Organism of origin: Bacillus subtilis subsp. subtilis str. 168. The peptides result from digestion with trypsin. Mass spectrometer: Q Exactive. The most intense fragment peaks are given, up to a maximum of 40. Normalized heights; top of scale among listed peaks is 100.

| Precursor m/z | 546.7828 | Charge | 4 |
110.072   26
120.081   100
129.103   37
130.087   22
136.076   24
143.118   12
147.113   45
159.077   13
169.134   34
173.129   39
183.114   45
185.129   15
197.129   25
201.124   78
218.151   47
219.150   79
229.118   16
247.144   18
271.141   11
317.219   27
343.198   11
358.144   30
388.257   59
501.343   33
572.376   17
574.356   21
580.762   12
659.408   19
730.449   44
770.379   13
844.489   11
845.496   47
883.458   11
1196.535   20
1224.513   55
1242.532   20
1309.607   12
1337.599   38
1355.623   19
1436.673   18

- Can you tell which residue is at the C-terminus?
  It is lysine (K).

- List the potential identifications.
  EVM[Oxidation]YQTAHHELVASALAVAK 0.99

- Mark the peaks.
  110.072,immonium H
129.103,y1-H2O
130.087,y1-NH3
136.076,immonium Y
147.113,y1
159.077,internal AS
185.129,internal AL
201.124,a2
218.151,y2
229.118,b2
317.219,y3
343.198,internal ASAL
358.144,b3-H2O
388.257,y4
501.343,y5
572.376,y6
659.408,y7
730.449,y8
1224.513,b10-H2O
1242.532,b10
1337.599,b11-H2O
1355.623,b11
1436.673,b12-H2O